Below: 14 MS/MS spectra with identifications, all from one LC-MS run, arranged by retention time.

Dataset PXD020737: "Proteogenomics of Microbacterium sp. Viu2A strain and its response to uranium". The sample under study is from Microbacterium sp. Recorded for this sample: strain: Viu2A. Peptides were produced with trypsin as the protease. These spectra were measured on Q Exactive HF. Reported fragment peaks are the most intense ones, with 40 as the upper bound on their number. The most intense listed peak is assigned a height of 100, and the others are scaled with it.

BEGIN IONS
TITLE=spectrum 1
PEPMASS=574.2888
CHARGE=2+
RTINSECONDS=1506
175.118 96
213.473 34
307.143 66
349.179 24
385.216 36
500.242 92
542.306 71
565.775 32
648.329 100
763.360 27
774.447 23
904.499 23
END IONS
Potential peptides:
- RLDDLGESSR - 0.90
Bond coverage: 4 of 9; Residues the ladder does not order: R1-D3, L5-E7
Fragment matches:
- 175.118: y1+
- 349.179: y3+
- 385.216: b3+
- 500.242: b4+
- 565.775: parent-NH3++
- 648.329: y6+
- 763.360: y7+

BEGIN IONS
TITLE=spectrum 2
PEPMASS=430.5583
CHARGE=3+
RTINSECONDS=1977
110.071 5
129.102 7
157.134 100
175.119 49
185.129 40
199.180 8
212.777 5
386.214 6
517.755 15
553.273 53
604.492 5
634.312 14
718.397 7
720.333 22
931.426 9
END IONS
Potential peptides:
- ALASARPGEFDR - 0.90
Bond coverage: 4 of 11; Residues the ladder does not order: A1-L2, S4-R6, P7-D11
Fragment matches:
- 157.134: a2+
- 175.119: y1+
- 185.129: b2+
- 386.214: int. ASAR
- 517.755: y9++
- 553.273: y10++
- 720.333: y6+

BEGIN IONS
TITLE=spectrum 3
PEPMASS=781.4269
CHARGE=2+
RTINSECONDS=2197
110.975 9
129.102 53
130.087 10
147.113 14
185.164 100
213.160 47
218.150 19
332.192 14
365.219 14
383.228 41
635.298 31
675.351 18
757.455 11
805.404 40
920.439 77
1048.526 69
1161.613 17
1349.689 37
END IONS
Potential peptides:
- IVSTLKDGISSENAK - 0.99
Bond coverage: 9 of 14; Residues the ladder does not order: I1-V2, S3-T4, G8-I9, S10-E12
Fragment matches:
- 129.102: y1-H2O+
- 130.087: y1-NH3+
- 147.113: y1+
- 185.164: a2+
- 213.160: b2+
- 218.150: y2+
- 332.192: y3+
- 383.228: b4-H2O+
- 635.298: y6+
- 675.351: y13++
- 805.404: y8+
- 920.439: y9+
- 1048.526: y10+
- 1161.613: y11+
- 1349.689: y13+

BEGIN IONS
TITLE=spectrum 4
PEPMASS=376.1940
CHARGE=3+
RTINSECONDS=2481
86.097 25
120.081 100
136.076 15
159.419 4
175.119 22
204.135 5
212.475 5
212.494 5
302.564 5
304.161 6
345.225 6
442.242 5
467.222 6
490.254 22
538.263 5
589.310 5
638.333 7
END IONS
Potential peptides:
- FGRLDAYER - 0.99
Bond coverage: 5 of 8; Residues the ladder does not order: G2-D5
Fragment matches:
- 86.097: immonium L/I
- 120.081: immonium F
- 136.076: immonium Y
- 175.119: y1+
- 304.161: y2+
- 442.242: int. GRLD
- 467.222: y3+
- 490.254: y8++
- 538.263: y4+
- 589.310: b5+

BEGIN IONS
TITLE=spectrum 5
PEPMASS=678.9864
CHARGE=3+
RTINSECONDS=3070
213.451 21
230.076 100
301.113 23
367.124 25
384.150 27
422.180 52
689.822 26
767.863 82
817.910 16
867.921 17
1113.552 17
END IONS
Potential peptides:
- DNATVGVGMGQVNRVDSC(cam)R - 0.90
Bond coverage: 5 of 18; Residues the ladder does not order: D1-N2, T4-V5, G6-V7, G8-D16, S17-R19
Fragment matches:
- 230.076: b2+
- 301.113: b3+
- 384.150: b4-H2O+
- 422.180: y3+
- 689.822: y12++
- 767.863: y14++
- 867.921: y16++

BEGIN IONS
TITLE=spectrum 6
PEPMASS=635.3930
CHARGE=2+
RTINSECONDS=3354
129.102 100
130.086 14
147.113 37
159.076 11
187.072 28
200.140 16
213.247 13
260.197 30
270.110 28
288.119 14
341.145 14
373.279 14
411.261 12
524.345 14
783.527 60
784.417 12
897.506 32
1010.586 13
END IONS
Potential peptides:
- GETAKPSLIILK - 0.99
Bond coverage: 7 of 11; Residues the ladder does not order: G1-E2, A4-K5, P6-L8
Fragment matches:
- 129.102: y1-H2O+
- 130.086: y1-NH3+
- 147.113: y1+
- 159.076: a2+
- 187.072: b2+
- 200.140: int. AK
- 260.197: y2+
- 270.110: b3-H2O+
- 288.119: b3+
- 341.145: b4-H2O+
- 373.279: y3+
- 411.261: int. PSLI
- 524.345: int. PSLII
- 783.527: y7+
- 784.417: b8+
- 897.506: b9+
- 1010.586: b10+

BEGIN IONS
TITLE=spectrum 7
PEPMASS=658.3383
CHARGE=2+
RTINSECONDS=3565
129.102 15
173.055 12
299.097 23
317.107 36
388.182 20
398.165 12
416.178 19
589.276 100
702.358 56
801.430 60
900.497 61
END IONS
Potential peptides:
- DGSGVVVLPC(cam)GAGK - 0.90
Bond coverage: 6 of 13; Residues the ladder does not order: D1-G2, S3-G4, P9-K14
Fragment matches:
- 129.102: y1-H2O+
- 173.055: b2+
- 299.097: b4-H2O+
- 317.107: b4+
- 388.182: a5+
- 398.165: b5-H2O+
- 416.178: b5+
- 589.276: y6+
- 702.358: y7+
- 801.430: y8+
- 900.497: y9+

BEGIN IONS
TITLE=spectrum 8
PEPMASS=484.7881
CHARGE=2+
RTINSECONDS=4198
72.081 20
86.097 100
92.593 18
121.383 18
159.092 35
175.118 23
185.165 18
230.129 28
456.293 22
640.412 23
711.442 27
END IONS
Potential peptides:
- WAALAPIAR - 0.99
Bond coverage: 4 of 8; Residues the ladder does not order: W1-A2, L4-A5, P6-A8
Fragment matches:
- 86.097: immonium L/I
- 159.092: immonium W
- 175.118: y1+
- 230.129: a2+
- 456.293: y4+
- 640.412: y6+
- 711.442: y7+

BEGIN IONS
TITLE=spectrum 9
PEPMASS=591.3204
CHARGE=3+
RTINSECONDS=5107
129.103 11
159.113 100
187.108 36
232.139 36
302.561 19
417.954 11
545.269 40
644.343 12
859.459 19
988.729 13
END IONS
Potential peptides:
- SVEELLEISKVPTDGR - 0.90
Bond coverage: 5 of 15; Residues the ladder does not order: S1-V2, E3-I8, S9-K10, P12-D14, G15-R16
Fragment matches:
- 159.113: a2+
- 187.108: b2+
- 232.139: y2+
- 545.269: y5+
- 644.343: y6+
- 859.459: y8+

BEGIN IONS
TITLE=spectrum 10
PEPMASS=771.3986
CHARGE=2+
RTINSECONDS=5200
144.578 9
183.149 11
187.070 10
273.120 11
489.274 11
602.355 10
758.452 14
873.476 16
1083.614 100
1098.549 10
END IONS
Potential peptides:
- DASGQPIDGVIGSIGR - 0.90
Bond coverage: 6 of 15; Residues the ladder does not order: D1-A2, S3-Q5, P6-I7, G9-V10, G12-R16
Fragment matches:
- 187.070: b2+
- 273.120: int. SGQ
- 489.274: y5+
- 602.355: y6+
- 758.452: y8+
- 873.476: y9+
- 1083.614: y11+

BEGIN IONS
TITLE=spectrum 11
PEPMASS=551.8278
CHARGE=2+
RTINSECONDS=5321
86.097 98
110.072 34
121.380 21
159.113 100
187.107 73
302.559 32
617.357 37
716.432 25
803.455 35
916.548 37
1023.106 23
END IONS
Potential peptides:
- SVLSVIELSR - 0.90
Bond coverage: 4 of 9; Residues the ladder does not order: S1-V2, I6-R10
Fragment matches:
- 86.097: immonium L/I
- 159.113: a2+
- 187.107: b2+
- 617.357: y5+
- 716.432: y6+
- 803.455: y7+
- 916.548: y8+

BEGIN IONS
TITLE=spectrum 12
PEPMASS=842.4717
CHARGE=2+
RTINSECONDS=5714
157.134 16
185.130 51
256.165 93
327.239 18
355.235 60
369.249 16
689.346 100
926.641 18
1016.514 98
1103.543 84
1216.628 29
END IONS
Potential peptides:
- ALAVLLSPVMPQSTEK - 0.90
Bond coverage: 7 of 15; Residues the ladder does not order: A1-L2, P8-M10, P11-K16
Fragment matches:
- 157.134: a2+
- 185.130: b2+
- 256.165: b3+
- 327.239: a4+
- 355.235: b4+
- 689.346: y6+
- 1016.514: y9+
- 1103.543: y10+
- 1216.628: y11+

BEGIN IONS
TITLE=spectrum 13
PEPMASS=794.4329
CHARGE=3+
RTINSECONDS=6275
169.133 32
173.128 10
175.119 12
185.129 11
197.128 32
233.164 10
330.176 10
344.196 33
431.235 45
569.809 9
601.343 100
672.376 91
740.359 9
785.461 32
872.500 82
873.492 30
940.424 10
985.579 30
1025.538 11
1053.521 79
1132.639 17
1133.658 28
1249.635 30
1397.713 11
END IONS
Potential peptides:
- IPREEEVAEPVFISIAGLGAQR - 0.90
Bond coverage: 9 of 21; Residues the ladder does not order: I1-E9, P10-V11, G17-L18, G19-Q21
Fragment matches:
- 169.133: int. PV-CO
- 175.119: y1+
- 185.129: int. IA
- 197.128: int. PV
- 344.196: int. PVF
- 431.235: y4+
- 601.343: y6+
- 672.376: y7+
- 740.359: int. PREEEV
- 785.461: y8+
- 872.500: y9+
- 985.579: y10+
- 1053.521: b9+
- 1132.639: y11+
- 1249.635: b11+

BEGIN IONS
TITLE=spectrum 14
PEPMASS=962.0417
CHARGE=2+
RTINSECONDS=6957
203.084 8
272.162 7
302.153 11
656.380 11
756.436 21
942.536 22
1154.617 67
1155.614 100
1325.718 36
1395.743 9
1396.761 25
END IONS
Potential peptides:
- MAVLLAGLPDSVPGITVNR - 0.90
Bond coverage: 6 of 18; Residues the ladder does not order: M1-A2, L4-G7, P9-D10, S11-V12, P13-R19
Fragment matches:
- 203.084: b2+
- 272.162: int. GIT
- 302.153: b3+
- 656.380: b7+
- 756.436: y7+
- 942.536: y9+
- 1154.617: y11+